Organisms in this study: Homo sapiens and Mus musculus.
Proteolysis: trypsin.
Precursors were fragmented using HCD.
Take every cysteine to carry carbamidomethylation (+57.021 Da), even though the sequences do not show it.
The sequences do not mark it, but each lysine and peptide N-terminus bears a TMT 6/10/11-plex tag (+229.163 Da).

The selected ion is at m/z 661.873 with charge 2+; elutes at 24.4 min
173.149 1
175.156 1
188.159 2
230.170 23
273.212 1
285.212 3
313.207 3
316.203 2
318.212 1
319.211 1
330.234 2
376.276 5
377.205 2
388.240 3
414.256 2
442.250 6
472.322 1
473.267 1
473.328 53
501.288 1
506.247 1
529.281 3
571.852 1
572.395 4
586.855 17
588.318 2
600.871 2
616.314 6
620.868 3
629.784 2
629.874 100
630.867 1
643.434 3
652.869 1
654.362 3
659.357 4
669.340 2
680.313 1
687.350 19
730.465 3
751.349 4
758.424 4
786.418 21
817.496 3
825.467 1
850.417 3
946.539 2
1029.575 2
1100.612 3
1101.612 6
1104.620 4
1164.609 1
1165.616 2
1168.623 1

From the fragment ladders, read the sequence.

The precursor sits at m/z 661.873 with charge 2+, so the neutral mass is 1321.731 Da.

y series, reading in from the C-terminus, initial value water plus a proton (19.018):
y1 376.276: +357.258 = K(+229.16)
y2 473.328: +97.052 = P
y3 572.395: +99.067 = V
y4 643.434: +71.039 = A
y5 730.465: +87.031 = S
y6 817.496: +87.031 = S
y7 946.539: +129.043 = E
Interval from the last y ion to the full peptide (MH+): 376.20 = M(+15.99) with the terminal +229.16

b ions, from the N-terminus, starting at a proton (1.007):
b1 377.205: +376.198 = M(+15.99) with the terminal +229.16
b2 506.247: +129.042 = E
b4 680.313: +174.066 = a gap consistent with S + S
b5 751.349: +71.036 = A
b6 850.417: +99.068 = V
Mass difference, last b ion to MH+ minus H2O: 454.31 = a gap consistent with K(+229.16) + P

For the matched peptide, M[+15.9949]ESSAVPK, the calculated mass is 1321.732 Da.

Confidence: confident
Fragment matches: 376.276 is y1; 473.328 is y2; 572.395 is y3; 643.434 is y4; 730.465 is y5; 817.496 is y6; 946.539 is y7; 377.205 is b1; 506.247 is b2; 680.313 is b4; 751.349 is b5; 850.417 is b6; 442.250 is b2-CH4SO; 529.281 is b3-CH4SO; 616.314 is b4-CH4SO; 687.350 is b5-CH4SO; 786.418 is b6-CH4SO; 629.874 is precursor-CH4SO²⁺; 652.869 is precursor-H2O²⁺; 230.170 is intact tag